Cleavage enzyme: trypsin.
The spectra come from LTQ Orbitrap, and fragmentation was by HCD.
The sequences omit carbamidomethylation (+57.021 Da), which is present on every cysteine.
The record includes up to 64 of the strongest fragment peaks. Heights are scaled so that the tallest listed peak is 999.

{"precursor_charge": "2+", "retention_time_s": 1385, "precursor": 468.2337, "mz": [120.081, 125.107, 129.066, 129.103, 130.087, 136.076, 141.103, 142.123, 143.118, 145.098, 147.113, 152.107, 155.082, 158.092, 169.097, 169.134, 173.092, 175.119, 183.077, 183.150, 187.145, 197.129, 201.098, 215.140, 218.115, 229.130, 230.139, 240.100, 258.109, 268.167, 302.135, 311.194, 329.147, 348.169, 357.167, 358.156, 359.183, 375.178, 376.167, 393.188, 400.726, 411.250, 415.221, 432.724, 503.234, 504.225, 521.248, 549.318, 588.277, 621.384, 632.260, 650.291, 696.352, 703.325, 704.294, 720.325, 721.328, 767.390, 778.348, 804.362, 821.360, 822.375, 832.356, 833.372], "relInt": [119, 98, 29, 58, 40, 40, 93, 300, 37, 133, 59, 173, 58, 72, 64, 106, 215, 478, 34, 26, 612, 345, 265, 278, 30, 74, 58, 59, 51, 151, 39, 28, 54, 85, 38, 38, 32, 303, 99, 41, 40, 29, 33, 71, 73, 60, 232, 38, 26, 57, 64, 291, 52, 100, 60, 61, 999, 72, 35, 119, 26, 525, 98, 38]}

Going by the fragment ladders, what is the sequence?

Taking the precursor at m/z 468.2337 with its charge of 2+, we get a neutral mass of 934.453 Da.

Take water plus a proton (19.018) as the start and read the y series from the C-terminus:
y1 175.119: +156.101 = R
y? 393.188: +218.069 = a gap that could be A + M(+15.99), or M + S
y? 521.248: +128.060 = Q
y? 650.291: +129.043 = E
y? 721.328: +71.037 = A
y? 822.375: +101.047 = T
Between the last y ion and the whole peptide (MH+): 113.09 = L/I

b ladder from the N-terminus, baseline proton = 1.007:
b2 215.140: +214.133 = a gap that could be L/I + T
b4 415.221: +200.081 = a gap that could be A + E
Gap from the last b ion to MH+ - H2O: 502.23 = residues not identified by this step

Putting the steps together: LTAEQ[218.069 Da]R. This is not a full sequence. Leu and Ile weigh the same, so both are written L.

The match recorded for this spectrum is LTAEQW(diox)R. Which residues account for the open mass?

- W(diox): calculated 218.069, observed 218.069
Its calculated mass is 934.451 Da, and the precursor gives 934.453.

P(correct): 0.90
Matched peaks: 145.098 is int(TA-CO); 155.082 is int(TA-H2O); 158.092 is y1-NH3; 173.092 is int(TA); 175.119 is y1; 187.145 is a2; 197.129 is b2-H2O; 215.140 is b2; 240.100 is int(EQ-H2O); 258.109 is int(EQ); 268.167 is b3-H2O; 302.135 is int(TAE); 329.147 is int(AEQ); 375.178 is y2-H2O; 393.188 is y2; 415.221 is b4; 503.234 is y3-H2O; 504.225 is y3-NH3; 521.248 is y3; 650.291 is y4; 703.325 is y5-H2O; 721.328 is y5; 804.362 is y6-H2O; 822.375 is y6